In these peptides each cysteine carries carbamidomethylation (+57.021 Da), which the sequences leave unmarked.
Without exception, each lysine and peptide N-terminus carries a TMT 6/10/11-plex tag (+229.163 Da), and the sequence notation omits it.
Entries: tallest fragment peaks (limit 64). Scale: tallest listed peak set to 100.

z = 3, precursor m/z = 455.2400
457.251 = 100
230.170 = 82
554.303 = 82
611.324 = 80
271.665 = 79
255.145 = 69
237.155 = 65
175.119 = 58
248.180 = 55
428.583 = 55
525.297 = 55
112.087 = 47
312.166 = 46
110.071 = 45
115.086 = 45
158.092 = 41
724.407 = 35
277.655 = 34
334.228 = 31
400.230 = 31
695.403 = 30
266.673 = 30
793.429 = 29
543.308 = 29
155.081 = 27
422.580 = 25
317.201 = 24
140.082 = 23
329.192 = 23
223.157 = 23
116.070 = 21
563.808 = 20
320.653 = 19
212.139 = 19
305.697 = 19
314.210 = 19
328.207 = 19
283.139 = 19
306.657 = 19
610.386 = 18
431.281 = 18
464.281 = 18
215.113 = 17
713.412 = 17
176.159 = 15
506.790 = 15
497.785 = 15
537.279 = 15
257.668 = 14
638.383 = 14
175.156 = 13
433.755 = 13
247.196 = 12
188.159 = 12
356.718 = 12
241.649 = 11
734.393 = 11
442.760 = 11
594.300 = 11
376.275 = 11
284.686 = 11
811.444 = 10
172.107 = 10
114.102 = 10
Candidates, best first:
- SRS[Phospho]LGPGAGPR (near certain)
Modified residues: phosphorylation on S3
Precursor mass error: +0.7 ppm
Cleavages seen: 9 of 10
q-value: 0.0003
Order not fixed by the main ion series: G9-P10
Identified fragments: R-NH3 immonium (112.087); int. GP (155.081); y1-NH3 (158.092); y1 (175.119); cleaved tag (230.170); b2(2+) (237.155); y2-NH3 (255.145); b3-H3PO4(2+) (271.665); y6(2+) (277.655); int. GPGA (283.139); y3-NH3 (312.166); b1 (317.201); b3(2+) (320.653); b4-H3PO4(2+) (328.207); y3 (329.192); b5-H3PO4(2+) (356.718); y4 (400.230); precursor-H3PO4(3+) (422.580); b7-H3PO4(2+) (433.755); y5 (457.251); b9-H3PO4(2+) (497.785); y6-NH3 (537.279); y6 (554.303); y7-NH3 (594.300); y7 (611.324); y8 (724.407); y9-H3PO4 (793.429)

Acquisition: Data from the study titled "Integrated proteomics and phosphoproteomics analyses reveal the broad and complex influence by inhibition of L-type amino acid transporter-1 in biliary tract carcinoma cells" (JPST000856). The sample was sourced from Homo sapiens. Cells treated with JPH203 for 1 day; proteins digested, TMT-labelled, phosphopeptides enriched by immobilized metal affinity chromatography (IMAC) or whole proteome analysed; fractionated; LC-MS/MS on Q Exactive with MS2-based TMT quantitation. The enzyme used for digestion was trypsin. Acquisition was done on Q Exactive.